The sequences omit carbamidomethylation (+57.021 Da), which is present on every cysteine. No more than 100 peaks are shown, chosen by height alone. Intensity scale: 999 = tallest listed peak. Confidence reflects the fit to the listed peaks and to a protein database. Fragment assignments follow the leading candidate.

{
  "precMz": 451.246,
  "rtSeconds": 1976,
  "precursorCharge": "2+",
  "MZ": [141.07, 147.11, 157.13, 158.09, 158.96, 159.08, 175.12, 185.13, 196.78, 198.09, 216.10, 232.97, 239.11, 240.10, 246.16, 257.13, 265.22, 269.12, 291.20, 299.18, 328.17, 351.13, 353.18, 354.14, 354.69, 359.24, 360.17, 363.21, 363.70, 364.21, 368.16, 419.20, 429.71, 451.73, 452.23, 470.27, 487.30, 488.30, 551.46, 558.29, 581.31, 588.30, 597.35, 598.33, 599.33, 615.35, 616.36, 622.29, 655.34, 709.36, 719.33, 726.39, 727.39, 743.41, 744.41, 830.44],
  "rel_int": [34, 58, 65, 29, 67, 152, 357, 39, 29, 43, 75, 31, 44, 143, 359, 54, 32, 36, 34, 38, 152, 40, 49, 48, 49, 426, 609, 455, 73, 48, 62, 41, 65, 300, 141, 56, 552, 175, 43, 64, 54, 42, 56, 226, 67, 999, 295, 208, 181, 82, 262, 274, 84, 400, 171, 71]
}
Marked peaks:
m/z 175.12: y(1)
m/z 246.16: y(2)
m/z 359.24: y(3)
m/z 487.30: y(4)
m/z 615.35: y(5)
m/z 743.41: y(6)
m/z 830.44: y(7)
m/z 159.08: b(2)
m/z 158.09: y(1)-NH3
m/z 470.27: y(4)-NH3
m/z 598.33: y(5)-NH3
m/z 726.39: y(6)-NH3
m/z 141.07: b(2)-H2O
m/z 269.12: b(3)-H2O
m/z 709.36: b(7)-H2O
m/z 157.13: int(LA-CO)
m/z 185.13: int(LA)
m/z 198.09: int(SQ-H2O)
m/z 216.10: int(SQ)
m/z 257.13: int(QQ)
m/z 488.30: y(4) isotope
m/z 599.33: y(5)-NH3 isotope
m/z 616.36: y(5) isotope
m/z 727.39: y(6)-NH3 isotope
m/z 744.41: y(6) isotope
Peptide call: ASQQQLAR
Probability: 99%
Modified residues: none | Formula: C36H64N14O13 | Calculated monoisotopic mass: 900.4777 Da | Explained intensity: 59% | Backbone bonds with an ion: 7 of 7 | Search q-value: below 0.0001 | Protein match: ATP synthase subunit alpha (atpA, Q6MGM5) | Order taken from the database: none

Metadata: Sample conditions: organism: Bdellovibrio bacteriovorus; material: cells; extract: whole cell extract; method: Q Exactive, HCD, 120 min gradient. Digestion was done with trypsin. How were the ions fragmented? By HCD.